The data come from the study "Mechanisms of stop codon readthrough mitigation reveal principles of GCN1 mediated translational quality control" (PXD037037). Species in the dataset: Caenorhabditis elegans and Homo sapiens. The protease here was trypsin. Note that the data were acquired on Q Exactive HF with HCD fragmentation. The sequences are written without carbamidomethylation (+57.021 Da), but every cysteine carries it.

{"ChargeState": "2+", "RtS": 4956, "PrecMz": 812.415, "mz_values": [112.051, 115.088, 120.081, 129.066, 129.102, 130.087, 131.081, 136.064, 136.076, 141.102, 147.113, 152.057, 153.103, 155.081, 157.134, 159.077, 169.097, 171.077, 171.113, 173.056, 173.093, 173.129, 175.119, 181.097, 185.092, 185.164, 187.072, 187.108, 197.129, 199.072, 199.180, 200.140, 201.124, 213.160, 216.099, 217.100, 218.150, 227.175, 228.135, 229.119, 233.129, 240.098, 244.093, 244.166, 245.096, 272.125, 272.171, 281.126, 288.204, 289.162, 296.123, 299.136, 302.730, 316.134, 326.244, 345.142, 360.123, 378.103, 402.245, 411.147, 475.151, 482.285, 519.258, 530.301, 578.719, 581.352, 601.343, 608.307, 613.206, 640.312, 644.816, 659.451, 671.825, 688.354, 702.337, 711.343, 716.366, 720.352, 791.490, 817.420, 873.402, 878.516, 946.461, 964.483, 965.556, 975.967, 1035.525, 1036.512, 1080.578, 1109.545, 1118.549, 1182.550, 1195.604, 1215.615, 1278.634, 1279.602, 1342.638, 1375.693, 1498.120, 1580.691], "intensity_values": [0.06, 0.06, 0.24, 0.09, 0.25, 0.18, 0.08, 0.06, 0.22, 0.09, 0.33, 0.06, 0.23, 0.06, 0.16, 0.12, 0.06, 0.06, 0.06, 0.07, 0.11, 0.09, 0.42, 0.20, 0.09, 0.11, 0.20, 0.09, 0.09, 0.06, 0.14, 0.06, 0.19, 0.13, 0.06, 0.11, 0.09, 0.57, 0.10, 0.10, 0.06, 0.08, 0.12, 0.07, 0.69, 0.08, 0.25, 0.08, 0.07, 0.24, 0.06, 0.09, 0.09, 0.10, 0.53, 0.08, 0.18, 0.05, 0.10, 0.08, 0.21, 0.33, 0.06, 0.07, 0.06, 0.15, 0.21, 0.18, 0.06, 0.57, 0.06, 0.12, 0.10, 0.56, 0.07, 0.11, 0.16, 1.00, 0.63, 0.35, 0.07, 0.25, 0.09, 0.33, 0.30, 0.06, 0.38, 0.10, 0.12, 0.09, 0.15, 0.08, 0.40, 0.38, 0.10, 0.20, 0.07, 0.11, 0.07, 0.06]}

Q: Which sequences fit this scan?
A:
- ALPM(ox)DDSSPIVGHIR (prob. 99%)

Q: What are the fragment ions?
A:
157.134 a2
175.119 y1
272.125 int(SSP)
288.204 y2
360.123 int(PM(ox)D)
475.151 int(PM(ox)DD)
482.285 y4
581.352 y5
671.825 y12++
688.354 y13-CH4SO++
711.343 y13-H2O++
720.352 y13++
791.490 y7
878.516 y8
965.556 y9
1080.578 y10
1195.604 y11
1342.638 y12
1375.693 y13-CH4SO